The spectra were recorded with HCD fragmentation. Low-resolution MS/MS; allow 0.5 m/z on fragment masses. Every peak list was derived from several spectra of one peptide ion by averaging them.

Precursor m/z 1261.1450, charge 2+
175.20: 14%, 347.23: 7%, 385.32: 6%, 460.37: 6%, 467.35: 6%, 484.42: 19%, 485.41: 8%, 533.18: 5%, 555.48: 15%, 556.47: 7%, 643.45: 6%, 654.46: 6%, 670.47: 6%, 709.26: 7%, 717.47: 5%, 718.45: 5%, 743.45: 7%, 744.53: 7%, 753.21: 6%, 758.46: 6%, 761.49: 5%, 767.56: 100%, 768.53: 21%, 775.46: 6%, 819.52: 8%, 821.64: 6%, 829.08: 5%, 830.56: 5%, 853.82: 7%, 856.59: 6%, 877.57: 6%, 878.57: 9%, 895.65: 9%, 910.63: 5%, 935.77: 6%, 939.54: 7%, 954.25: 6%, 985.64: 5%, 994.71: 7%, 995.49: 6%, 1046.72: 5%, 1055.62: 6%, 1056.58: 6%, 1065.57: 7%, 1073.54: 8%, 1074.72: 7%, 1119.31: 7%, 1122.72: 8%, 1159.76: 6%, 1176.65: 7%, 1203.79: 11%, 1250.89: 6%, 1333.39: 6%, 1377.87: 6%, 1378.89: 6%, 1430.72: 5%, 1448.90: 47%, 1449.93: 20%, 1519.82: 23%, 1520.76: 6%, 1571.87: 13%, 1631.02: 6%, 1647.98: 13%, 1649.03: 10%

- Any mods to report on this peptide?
  Yes - carbamidomethylation on C5.

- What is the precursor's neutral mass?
  It is 2520.275 Da, since (m/z − 1.00728) × 2 gives that value.

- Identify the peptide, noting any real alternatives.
  ITASC(cam)NQVQAPTQQVQPPLLGDR
Estimated probability: 99%

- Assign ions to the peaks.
  767.56 (y7+), 1448.90 (y13+), 1519.82 (y14+), 768.53 (y7+ iso1), 1449.93 (y13+ iso1), 555.48 (y5-H2O+), 175.20 (y1+), 1647.98 (y15+), 1649.03 (y15+ iso1), 878.57 (y8-NH3+), 895.65 (y8+), 1122.72 (y10+), 1073.54 (b10+), 347.23 (y3+), 994.71 (y9+), 1074.72 (b10+ iso1), 856.59 (b8-H2O+), 758.46 (b7-NH3+), 670.47 (y6+), 460.37 (y4+), 1250.89 (y11+), 1520.76 (y14+ iso1), 775.46 (b7+), 1631.02 (y15-NH3+), 1055.62 (b10-H2O+), 877.57 (y8-H2O+), 533.18 (b5+), 985.64 (b9-NH3+)

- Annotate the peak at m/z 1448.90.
  You are looking at y13+ at m/z 1448.90, which corresponds to the last 13 residues (PTQQVQPPLLGDR), charge 1+.

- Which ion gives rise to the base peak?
  What appears at m/z 767.56 is y7+, namely the last 7 residues (PPLLGDR), charge 1+.

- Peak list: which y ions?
  y1, y3, y4, y6, y7, y8, y9, y10, y11, y13, y14 and y15.

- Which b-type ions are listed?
  b5, b7 and b10.